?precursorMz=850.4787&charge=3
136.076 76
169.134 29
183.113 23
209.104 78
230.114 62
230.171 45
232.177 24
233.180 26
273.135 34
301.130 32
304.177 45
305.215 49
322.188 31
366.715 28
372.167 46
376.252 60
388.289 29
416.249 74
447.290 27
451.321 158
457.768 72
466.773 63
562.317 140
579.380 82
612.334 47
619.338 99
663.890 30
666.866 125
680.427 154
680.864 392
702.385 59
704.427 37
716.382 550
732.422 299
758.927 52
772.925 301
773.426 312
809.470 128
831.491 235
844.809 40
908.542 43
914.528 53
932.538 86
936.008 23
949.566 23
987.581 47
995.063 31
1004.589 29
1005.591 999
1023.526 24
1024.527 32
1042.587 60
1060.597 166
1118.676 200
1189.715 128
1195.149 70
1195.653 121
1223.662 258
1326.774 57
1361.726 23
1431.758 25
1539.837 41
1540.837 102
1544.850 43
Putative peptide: [+304.2071]-AADGLVTQYHALPVETQK[+304.2071] (firm, 99%)
Mods: a TMTpro tag on the N-terminus and a TMTpro tag on K18; Formula: C102[13C]14H187N25[15N]4O34; Precursor error: -0.1 ppm; Matched intensity: 82%; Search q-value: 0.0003; Protein: Palmitoyl-protein thioesterase ABHD10, mitochondrial (Abhd10, Q6PE15); Measured neutral mass: 2548.414 Da; Termini: one end was not made by the enzyme
Peak labels:
y1: 451.32
y2: 579.38
y3: 680.43
y4: 809.47
y5: 908.54
y6: 1005.59
y7: 1118.68
y8: 1189.72
y9: 1326.77
y9++: 663.89
b1: 376.25
b2: 447.29
b3: 562.32
b4: 619.34
b5: 732.42
b6: 831.49
b7: 932.54
b8: 1060.60
b9: 1223.66
b10++: 680.86
b11: 1431.76
b11++: 716.38
b12: 1544.85
b12++: 772.93
y6-H2O: 987.58
b7-H2O: 914.53
b8-H2O: 1042.59
a5: 704.43
parent-NH3+++: 844.81
int. HA: 209.10
int. TQ: 230.11
int. YH-CO: 273.14
int. YH: 301.13
int. HAL: 322.19
int. YHA: 372.17
immonium Y: 136.08
intact tag: 305.22
b12++ iso1: 773.43

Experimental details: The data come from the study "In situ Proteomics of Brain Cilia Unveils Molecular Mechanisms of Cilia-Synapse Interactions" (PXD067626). The sample was sourced from Mus musculus. Sample details: extract: streptavidin-enriched biotinylated proteins; fraction: fraction 6. The digestion used trypsin. Fragmented using HCD.